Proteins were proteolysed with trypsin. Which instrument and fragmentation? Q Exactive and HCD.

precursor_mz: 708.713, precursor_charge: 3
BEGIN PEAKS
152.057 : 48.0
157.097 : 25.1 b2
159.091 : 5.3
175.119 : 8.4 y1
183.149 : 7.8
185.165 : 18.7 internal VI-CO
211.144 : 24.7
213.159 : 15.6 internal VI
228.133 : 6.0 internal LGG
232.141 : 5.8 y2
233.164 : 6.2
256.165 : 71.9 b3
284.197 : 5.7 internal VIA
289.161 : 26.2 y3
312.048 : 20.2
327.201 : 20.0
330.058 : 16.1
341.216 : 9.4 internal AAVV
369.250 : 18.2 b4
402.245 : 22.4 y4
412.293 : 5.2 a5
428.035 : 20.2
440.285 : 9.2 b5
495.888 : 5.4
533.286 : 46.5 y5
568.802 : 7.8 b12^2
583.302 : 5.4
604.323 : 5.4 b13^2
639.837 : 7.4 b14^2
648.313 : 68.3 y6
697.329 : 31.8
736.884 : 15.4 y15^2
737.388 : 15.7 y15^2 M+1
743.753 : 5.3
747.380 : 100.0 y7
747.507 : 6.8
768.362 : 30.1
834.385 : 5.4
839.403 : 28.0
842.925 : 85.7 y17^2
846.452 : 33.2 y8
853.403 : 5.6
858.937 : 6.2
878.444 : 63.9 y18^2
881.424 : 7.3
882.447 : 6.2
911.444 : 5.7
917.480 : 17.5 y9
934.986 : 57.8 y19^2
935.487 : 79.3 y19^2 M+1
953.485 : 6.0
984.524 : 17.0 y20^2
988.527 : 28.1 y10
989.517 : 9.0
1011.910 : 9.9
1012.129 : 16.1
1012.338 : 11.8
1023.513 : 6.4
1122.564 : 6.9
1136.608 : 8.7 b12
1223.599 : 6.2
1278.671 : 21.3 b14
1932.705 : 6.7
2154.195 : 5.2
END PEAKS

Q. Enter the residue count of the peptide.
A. A total of 22 residues.

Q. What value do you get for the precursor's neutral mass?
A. 2123.117 Da, calculated as (m/z − 1.00728) × 3.

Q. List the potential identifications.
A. GVVIAPDRAAADAAVVDMLGGR 0.99